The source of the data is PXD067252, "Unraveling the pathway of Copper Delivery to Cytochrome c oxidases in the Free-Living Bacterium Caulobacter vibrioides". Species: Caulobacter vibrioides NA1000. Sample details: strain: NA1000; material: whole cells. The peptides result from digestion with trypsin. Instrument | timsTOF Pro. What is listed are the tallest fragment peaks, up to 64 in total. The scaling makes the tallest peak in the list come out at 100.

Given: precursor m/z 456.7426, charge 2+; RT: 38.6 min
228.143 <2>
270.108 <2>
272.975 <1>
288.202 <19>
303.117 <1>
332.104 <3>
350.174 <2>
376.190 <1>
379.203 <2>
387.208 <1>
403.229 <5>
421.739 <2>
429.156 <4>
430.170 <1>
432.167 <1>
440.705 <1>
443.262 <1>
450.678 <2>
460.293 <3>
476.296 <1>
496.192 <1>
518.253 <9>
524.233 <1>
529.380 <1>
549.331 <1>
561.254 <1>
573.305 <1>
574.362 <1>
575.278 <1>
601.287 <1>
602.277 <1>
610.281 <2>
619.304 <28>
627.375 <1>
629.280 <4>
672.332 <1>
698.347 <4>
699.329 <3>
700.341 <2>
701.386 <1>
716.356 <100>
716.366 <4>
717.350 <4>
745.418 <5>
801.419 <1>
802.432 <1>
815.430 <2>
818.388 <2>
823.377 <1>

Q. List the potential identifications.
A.
  PVPTDDLR [0.99]

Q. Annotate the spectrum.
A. y(6) (716.356), y(5) (619.304), y(2) (288.202), y(4) (518.253), y(3) (403.229), y(6)-18 (698.347), y(6)-17 (699.329), y(7) (815.430), y(5)-17 (602.277), y(5)-18 (601.287)

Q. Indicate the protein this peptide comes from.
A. Phospho-2-dehydro-3-deoxyheptonate aldolase (CCNA_01463, A0A0H3C6M7), residues 13 to 20.